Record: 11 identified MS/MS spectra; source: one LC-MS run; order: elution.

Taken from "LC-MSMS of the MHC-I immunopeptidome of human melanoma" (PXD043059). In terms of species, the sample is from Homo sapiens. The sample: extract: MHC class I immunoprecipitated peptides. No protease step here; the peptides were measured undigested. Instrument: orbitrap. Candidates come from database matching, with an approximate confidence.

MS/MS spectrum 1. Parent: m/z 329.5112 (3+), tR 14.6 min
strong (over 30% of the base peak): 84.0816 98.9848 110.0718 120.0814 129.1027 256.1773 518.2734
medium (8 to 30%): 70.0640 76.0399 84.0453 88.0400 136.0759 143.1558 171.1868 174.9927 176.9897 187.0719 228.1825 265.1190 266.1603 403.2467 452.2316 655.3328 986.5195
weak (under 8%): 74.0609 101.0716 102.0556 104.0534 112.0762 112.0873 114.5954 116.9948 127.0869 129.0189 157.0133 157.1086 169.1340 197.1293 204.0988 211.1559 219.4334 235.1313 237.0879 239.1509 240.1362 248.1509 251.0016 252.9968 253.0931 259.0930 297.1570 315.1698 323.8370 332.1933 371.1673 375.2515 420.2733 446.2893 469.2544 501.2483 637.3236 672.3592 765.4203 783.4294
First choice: RVFDHKQG
ID confidence: firm, 99%
Modifications: none; Theoretical neutral mass: 985.5094 Da; Precursor error: +2.4 ppm; Matched intensity: 53%
Peaks accounted for: immonium H 110.07, immonium F 120.08, immonium K-NH3 84.08, b4+ 518.27, b2+ 256.18, immonium Q-NH3 84.05, prec+ 986.52, a2+ 228.18, immonium D 88.04, b3+ 403.25, b5+ 655.33, y1+ 76.04, y2-NH3+ 187.07, y4-NH3+ 452.23, b6+ 783.43, immonium Q 101.07, immonium R-NH3 112.09, y3+ 332.19, a3+ 375.25, y4++ 235.13, b4-NH3+ 501.25, prec-NH3+++ 323.84, y2+ 204.10, b5-H2O+ 637.32, y4+ 469.25, b2-NH3+ 239.15, y3-NH3+ 315.17, b6-H2O+ 765.42

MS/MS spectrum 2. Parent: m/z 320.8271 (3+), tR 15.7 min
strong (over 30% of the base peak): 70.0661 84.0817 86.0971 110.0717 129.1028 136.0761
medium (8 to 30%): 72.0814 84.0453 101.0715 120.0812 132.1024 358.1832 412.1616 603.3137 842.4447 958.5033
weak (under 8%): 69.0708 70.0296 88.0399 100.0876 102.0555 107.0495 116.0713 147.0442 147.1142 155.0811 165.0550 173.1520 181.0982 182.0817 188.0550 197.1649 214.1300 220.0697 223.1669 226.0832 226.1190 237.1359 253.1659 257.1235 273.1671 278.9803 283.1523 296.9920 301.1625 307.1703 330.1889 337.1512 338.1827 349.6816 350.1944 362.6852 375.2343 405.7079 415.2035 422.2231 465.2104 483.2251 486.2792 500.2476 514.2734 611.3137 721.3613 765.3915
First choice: RGSGGVHQY
ID confidence: firm, 99%
Modifications: none; Theoretical neutral mass: 959.4573 Da; Precursor error: +2.2 ppm; Matched intensity: 28%; Source protein: Histone-lysine N-methyltransferase SETD5 (SETD5, Q9C0A6); Location: 1417-1425
Peaks accounted for: immonium Y 136.08, immonium H 110.07, immonium V 72.08, immonium Q-NH3 84.05, immonium Q 101.07, b4+ 358.18, b5+ 415.20, b6+ 514.27, b3-H2O+ 283.15, b2+ 214.13, b3+ 301.16, a3+ 273.17, a4+ 330.19, a6+ 486.28, y1+ 182.08

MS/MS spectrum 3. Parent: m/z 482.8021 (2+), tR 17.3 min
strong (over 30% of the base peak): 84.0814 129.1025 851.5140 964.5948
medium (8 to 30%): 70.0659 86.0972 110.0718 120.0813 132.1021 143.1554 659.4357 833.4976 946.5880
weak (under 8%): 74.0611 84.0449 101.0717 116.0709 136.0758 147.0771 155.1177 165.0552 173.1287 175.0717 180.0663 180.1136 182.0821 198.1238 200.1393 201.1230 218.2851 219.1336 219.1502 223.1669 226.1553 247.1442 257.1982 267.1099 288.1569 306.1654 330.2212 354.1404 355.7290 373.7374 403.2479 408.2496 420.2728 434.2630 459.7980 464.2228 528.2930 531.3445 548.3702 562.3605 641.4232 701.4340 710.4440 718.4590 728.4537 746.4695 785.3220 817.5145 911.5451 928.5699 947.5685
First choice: FVRKKSSL
ID confidence: firm, 99%
Modifications: none; Theoretical neutral mass: 963.5866 Da; Precursor error: +3.2 ppm; Matched intensity: 56%; Source protein: N-acetyltransferase ESCO2 (ESCO2, Q56NI9); Location: 212-219
Peaks accounted for: prec+ 964.59, immonium K-NH3 84.08, immonium L/I 86.10, b5+ 659.44, immonium F 120.08, b7+ 833.50, y1+ 132.10, y2+ 219.13, y6+ 718.46, b4+ 531.34, a2+ 219.15, b3+ 403.25, b6-H2O+ 728.45, b6+ 746.47, b6++ 373.74, b5++ 330.22, b2+ 247.14, b7-H2O++ 408.25, y2-H2O+ 201.12, y5+ 562.36, y6-NH3+ 701.43, y4+ 434.26, y3+ 306.17, y3-H2O+ 288.16, b5-H2O+ 641.42, y7+ 817.51

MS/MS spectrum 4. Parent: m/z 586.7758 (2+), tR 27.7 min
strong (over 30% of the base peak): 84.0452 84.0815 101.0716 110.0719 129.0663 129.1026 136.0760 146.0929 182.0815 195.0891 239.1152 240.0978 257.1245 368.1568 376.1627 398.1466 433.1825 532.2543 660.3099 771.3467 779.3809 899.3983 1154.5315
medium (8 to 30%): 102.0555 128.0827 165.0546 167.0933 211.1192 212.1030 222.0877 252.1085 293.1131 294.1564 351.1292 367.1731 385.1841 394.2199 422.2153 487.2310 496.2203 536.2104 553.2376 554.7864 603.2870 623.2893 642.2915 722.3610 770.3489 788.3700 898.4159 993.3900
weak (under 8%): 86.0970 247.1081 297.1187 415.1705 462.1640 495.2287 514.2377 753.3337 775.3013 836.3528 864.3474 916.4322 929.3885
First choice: QQQQGAVGHGY
ID confidence: firm, 99%
Modifications: none; Theoretical neutral mass: 1171.5370 Da; Precursor error: +0.0 ppm; Matched intensity: 71%; Source protein: Angiomotin-like protein 1 (AMOTL1, Q8IY63); Location: 208-218
Peaks accounted for: immonium H 110.07, b2-NH3+ 240.10, y7+ 660.31, y4+ 433.18, a1+ 101.07, b3-NH3+ 368.16, y3+ 376.16, immonium Q-NH3 84.05, internal GH 195.09, b8-H2O+ 779.38, immonium Y 136.08, b2+ 257.12, y5+ 532.25, b2-H2O+ 239.12, internal GA 129.07, y1+ 182.08, y9-NH3+ 899.40, y8-NH3+ 771.35, b5-NH3+ 553.24, b6-H2O+ 623.29, b7-H2O+ 722.36, internal GH-CO 167.09, b3-H2O+ 367.17, b3+ 385.18, y6+ 603.29, b4-NH3+ 496.22, internal VGH 294.16, y8+ 788.37, internal GHG 252.11, b10-H2O++ 487.23, y4-H2O+ 415.17, y10-NH3++ 514.24, y9+ 916.43, b4-H2O+ 495.23

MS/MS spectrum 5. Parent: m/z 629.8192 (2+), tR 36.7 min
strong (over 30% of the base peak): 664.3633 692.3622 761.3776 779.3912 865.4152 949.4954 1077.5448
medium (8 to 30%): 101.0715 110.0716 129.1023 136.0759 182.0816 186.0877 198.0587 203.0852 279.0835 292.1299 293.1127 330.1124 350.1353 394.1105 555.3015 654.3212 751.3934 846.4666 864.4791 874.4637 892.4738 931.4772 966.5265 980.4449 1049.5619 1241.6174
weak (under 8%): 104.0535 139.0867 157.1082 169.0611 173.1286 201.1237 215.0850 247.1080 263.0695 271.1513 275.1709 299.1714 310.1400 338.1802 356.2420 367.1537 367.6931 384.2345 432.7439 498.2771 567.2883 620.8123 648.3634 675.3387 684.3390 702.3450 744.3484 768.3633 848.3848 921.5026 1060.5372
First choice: RNLNGHSIGQY
ID confidence: firm, 99%
Modifications: none; Theoretical neutral mass: 1257.6214 Da; Precursor error: +1.9 ppm; Matched intensity: 64%; Source protein: Methionine aminopeptidase 2 (METAP2, P50579); Location: 326-336
Peaks accounted for: b7+ 779.39, b6+ 692.36, b7-H2O+ 761.38, b9+ 949.50, a6+ 664.36, b10+ 1077.54, internal GQ 186.09, a7+ 751.39, immonium H 110.07, b8+ 892.47, b5+ 555.30, y2-NH3+ 293.11, b8-H2O+ 874.46, a8+ 864.48, y2-H2O+ 292.13, b9-H2O+ 931.48, a10+ 1049.56, immonium Y 136.08, immonium Q 101.07, y1+ 182.08, y3-NH3+ 350.14, b4+ 498.28, internal SI 201.12, b10-NH3+ 1060.54, internal SI-CO 173.13, y2+ 310.14, internal HSI 338.18, internal IGQ 299.17, prec-H2O++ 620.81, b3+ 384.23, b6-NH3+ 675.34, a9+ 921.50, b2+ 271.15, a3+ 356.24

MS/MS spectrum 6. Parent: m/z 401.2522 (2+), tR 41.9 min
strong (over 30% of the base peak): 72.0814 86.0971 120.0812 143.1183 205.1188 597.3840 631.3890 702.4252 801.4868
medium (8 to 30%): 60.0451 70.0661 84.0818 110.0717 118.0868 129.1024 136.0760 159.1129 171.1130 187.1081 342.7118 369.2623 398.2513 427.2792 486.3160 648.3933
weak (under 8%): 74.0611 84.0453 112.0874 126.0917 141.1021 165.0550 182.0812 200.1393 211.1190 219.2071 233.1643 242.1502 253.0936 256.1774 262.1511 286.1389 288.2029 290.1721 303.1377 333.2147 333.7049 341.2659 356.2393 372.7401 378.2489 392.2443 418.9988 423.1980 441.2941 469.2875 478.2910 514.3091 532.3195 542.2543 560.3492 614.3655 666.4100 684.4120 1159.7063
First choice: GLARAKSV
ID confidence: firm, 99%
Modifications: none; Theoretical neutral mass: 800.4868 Da; Precursor error: +3.8 ppm; Matched intensity: 63%
Peaks accounted for: a2+ 143.12, immonium V 72.08, b6+ 597.38, y2+ 205.12, immonium L/I 86.10, y6+ 631.39, y1+ 118.09, b2+ 171.11, internal ARAK 427.28, immonium K-NH3 84.08, b7++ 342.71, y2-H2O+ 187.11, immonium S 60.05, b4+ 398.25, b7-H2O+ 666.41, b5+ 469.29, y6-NH3+ 614.37, b7+ 684.41, b7-H2O++ 333.70, y5+ 560.35, a5+ 441.29, internal AK 200.14, prec-H2O++ 392.24, b3+ 242.15, y7++ 372.74, immonium R-NH3 112.09, internal RAK 356.24, y3+ 333.21

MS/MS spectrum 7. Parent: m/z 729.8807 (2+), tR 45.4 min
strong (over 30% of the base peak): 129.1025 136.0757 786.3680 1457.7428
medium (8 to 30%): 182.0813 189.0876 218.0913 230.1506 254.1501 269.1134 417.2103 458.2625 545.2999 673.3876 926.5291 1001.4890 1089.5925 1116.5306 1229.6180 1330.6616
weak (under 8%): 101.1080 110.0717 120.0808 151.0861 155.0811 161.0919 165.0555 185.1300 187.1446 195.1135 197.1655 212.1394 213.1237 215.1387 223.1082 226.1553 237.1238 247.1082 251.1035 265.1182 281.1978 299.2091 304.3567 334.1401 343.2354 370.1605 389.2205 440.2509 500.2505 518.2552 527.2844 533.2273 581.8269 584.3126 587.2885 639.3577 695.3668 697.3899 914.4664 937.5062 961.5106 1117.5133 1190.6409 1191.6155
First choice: KTLDSKPGVYTSY
ID confidence: firm, 99%
Modifications: none; Theoretical neutral mass: 1457.7402 Da; Precursor error: +4.5 ppm; Matched intensity: 62%; Source protein: Protein DENND6A (DENND6A, Q8IWF6); Location: 393-405
Peaks accounted for: y7+ 786.37, immonium Y 136.08, y12+ 1330.66, y2+ 269.11, b6+ 673.39, y1+ 182.08, y9+ 1001.49, y11+ 1229.62, b9+ 926.53, b4+ 458.26, internal TS 189.09, b5+ 545.30, b2+ 230.15, internal PGV 254.15, y10+ 1116.53, b10+ 1089.59, a1+ 101.11, internal YT 265.12, internal PG 155.08, y8+ 914.47, internal YT-CO 237.12, internal TS-CO 161.09, b2-H2O+ 212.14, b3+ 343.24, internal KP 226.16, internal TL-CO 187.14, internal TL 215.14, y3+ 370.16, b11+ 1190.64, b2-NH3+ 213.12, y4+ 533.23, b4-H2O+ 440.25, y2-H2O+ 251.10, b5-H2O+ 527.28, internal YT-H2O 247.11

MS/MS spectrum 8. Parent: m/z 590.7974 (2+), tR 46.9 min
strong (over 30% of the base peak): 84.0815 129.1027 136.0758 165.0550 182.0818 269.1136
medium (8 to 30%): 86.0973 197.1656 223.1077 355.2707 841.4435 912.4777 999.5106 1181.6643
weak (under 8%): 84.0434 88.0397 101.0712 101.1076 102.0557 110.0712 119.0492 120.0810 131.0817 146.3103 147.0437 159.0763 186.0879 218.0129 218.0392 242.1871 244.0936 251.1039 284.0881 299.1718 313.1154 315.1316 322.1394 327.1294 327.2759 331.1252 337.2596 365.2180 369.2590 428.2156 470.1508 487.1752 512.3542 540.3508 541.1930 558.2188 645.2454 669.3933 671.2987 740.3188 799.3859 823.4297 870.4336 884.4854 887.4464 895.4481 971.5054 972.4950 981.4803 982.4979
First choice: KILGQEGDASY
ID confidence: firm, 99%
Modifications: none; Theoretical neutral mass: 1179.5772 Da; Precursor error: +2.6 ppm; Matched intensity: 69%; Source protein: Interleukin enhancer-binding factor 2 (ILF2, Q12905); Location: 328-338
Peaks accounted for: y1+ 182.08, immonium Y 136.08, y2+ 269.11, immonium K-NH3 84.08, b8+ 841.44, b9+ 912.48, b10+ 999.51, immonium L/I 86.10, b3+ 355.27, y2-H2O+ 251.10, immonium E 102.06, b5+ 540.35, immonium E-H2O 84.04, b2+ 242.19, internal LGQ 299.17, internal AS 159.08, internal LGQE 428.22, a9+ 884.49, immonium Q 101.07, internal GQ 186.09, b6+ 669.39, internal GQE 315.13, b8-H2O+ 823.43, a3+ 327.28, b3-H2O+ 337.26, a1+ 101.11, b9-NH3+ 895.45, internal GDA 244.09, y3-H2O+ 322.14, a5+ 512.35, internal AS-CO 131.08, immonium D 88.04, internal GDAS 331.13

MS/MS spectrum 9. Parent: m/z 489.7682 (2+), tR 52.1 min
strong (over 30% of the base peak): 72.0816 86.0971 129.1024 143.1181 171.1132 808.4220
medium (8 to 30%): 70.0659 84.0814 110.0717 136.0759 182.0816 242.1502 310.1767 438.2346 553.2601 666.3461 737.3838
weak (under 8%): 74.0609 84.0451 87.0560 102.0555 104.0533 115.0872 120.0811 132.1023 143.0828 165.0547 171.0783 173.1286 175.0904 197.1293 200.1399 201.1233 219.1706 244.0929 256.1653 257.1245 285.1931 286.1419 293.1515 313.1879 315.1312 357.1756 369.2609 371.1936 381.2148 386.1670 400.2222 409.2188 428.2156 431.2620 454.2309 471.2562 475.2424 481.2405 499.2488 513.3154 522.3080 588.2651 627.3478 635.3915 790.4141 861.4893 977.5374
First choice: AVAALDGAKY
ID confidence: firm, 99%
Modifications: none; Theoretical neutral mass: 977.5182 Da; Precursor error: +3.7 ppm; Matched intensity: 70%; Source protein: Cystathionine gamma-lyase (CTH, P32929); Location: 74-83
Peaks accounted for: a2+ 143.12, b2+ 171.11, immonium L/I 86.10, immonium V 72.08, y8+ 808.42, y2+ 310.18, immonium Y 136.08, b3+ 242.15, immonium K-NH3 84.08, y4+ 438.23, y7+ 737.38, y5+ 553.26, y6+ 666.35, y1+ 182.08, internal AA 143.08, b4+ 313.19, internal ALDG 357.18, internal AK 200.14, internal AA-CO 115.09, internal DGA 244.09, y3+ 381.21, internal AALD 371.19, internal AAL 256.17, y8-H2O+ 790.41, a4+ 285.19, internal LDG 286.14, y2-NH3+ 293.15

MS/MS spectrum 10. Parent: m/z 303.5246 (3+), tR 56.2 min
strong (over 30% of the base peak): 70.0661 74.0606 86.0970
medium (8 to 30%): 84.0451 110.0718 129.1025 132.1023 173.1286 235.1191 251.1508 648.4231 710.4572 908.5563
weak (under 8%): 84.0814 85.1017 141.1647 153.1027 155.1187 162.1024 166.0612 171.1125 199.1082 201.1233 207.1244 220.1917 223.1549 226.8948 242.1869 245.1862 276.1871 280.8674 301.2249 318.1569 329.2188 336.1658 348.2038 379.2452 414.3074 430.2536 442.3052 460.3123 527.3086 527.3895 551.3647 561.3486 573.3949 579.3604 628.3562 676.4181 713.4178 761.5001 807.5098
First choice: TPHLKSLL
ID confidence: firm, 98%
Modifications: none; Theoretical neutral mass: 907.5491 Da; Precursor error: +3.2 ppm; Matched intensity: 83%; Source protein: Biorientation of chromosomes in cell division protein 1-like 1 (BOD1L1, Q8NFC6); Location: 710-717
Peaks accounted for: immonium L/I 86.10, a1+ 74.06, immonium P 70.07, internal PH 235.12, y1+ 132.10, y6+ 710.46, prec+ 908.56, immonium H 110.07, internal SL-CO 173.13, internal HL 251.15, y5+ 573.39, y7+ 807.51, immonium K-NH3 84.08, y4+ 460.31, internal PH-CO 207.12, internal SL 201.12, internal LK 242.19, internal HLK 379.25, internal PHLKSL 676.42, internal HL-CO 223.15, internal PHL 348.20, a2+ 171.11, b3+ 336.17, b3-H2O+ 318.16, b2+ 199.11, y4-H2O+ 442.31, internal LKS 329.22, y2+ 245.19

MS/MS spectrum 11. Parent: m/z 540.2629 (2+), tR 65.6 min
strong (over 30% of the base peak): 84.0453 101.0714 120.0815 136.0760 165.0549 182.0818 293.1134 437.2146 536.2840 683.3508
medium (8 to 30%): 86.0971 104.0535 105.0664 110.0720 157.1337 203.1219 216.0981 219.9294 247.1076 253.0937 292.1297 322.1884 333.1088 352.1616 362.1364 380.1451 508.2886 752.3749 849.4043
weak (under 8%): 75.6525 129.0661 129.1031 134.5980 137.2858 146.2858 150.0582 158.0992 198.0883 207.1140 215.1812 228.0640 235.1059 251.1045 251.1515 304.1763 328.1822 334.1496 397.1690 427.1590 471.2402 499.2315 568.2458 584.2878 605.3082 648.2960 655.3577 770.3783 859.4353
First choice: AIHDVFSQY
ID confidence: firm, 99%
Modifications: none; Theoretical neutral mass: 1078.5084 Da; Precursor error: +2.7 ppm; Matched intensity: 77%; Source protein: Actin-histidine N-methyltransferase (SETD3, Q86TU7); Location: 202-210
Peaks accounted for: y1+ 182.08, immonium Y 136.08, b5+ 536.28, immonium F 120.08, b4+ 437.21, b6+ 683.35, immonium Q 101.07, y2-NH3+ 293.11, immonium Q-NH3 84.05, immonium H 110.07, internal HD 253.09, b3+ 322.19, y3-NH3+ 380.15, immonium L/I 86.10, internal SQ 216.10, a5+ 508.29, internal HDV 352.16, y2-H2O+ 292.13, a2+ 157.13, b7-H2O+ 752.37, internal HDVF 499.23, a6+ 655.36, b7+ 770.38, b3-H2O+ 304.18, y3+ 397.17, internal FS 235.11, internal IH 251.15, internal SQ-H2O 198.09, internal FS-CO 207.11